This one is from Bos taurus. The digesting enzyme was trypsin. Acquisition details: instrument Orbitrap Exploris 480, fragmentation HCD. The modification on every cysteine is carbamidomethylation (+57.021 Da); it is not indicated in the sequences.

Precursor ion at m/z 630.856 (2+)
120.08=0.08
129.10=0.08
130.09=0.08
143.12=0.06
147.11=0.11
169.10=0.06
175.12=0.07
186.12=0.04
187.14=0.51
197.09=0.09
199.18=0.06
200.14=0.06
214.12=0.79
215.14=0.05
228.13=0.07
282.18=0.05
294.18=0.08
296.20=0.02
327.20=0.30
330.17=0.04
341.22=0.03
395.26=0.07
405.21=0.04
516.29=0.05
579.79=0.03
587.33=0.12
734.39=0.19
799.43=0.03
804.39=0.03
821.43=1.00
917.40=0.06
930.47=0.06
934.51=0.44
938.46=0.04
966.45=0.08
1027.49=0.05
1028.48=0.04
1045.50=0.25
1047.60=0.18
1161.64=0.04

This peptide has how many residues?
11 residues in total.

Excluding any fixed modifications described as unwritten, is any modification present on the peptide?
No reportable modification.

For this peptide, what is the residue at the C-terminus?
R = arginine.

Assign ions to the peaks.
y1 175.12, y4 516.29, y5 587.33, y6 734.39, y7 821.43, y8 934.51, y10 1161.64, b2 214.12, b3 327.20, y7-NH3 804.39, b2-NH3 197.09, a2 186.12, internal-NL-CO 200.14, internal-NL 228.13, internal-NLI 341.22, immonium F 120.08

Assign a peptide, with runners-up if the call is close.
#1 VNLISFANNLR (confidence 0.99)

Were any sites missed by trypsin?
None were missed.

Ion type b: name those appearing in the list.
b2 and b3.

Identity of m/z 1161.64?
m/z 1161.64 = y10; the last 10 residues (NLISFANNLR), charge 1+.